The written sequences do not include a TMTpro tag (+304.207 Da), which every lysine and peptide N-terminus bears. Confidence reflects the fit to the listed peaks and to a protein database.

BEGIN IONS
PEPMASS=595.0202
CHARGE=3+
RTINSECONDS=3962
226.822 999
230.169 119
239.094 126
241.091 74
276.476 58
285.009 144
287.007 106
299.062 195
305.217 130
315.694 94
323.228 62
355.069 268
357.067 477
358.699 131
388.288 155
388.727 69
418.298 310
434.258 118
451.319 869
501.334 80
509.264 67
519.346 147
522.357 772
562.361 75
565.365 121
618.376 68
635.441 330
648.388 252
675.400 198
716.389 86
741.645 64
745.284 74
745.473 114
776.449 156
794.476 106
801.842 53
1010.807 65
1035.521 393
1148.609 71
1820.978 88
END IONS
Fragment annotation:
- y1, 451.319
- y2, 522.357
- b7, 1035.521
- y3, 635.441
- b1, 418.298
- b3, 648.388
- b4, 776.449
- b2, 519.346
- whole tag, 305.217
- b2-18, 501.334
- b8, 1148.609
Putative IDs:
1. ITEQSDGLLAK: 99%
Modifications: only the fixed ones
Formula: C66[13C]14H137N15[15N]4O25
Precursor mass error: +0.2 ppm
Backbone bonds with an ion: 8 of 10
Observed mass: 1782.039 Da

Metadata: Digestion of the proteins employed trypsin. The data come from Orbitrap Fusion Lumos.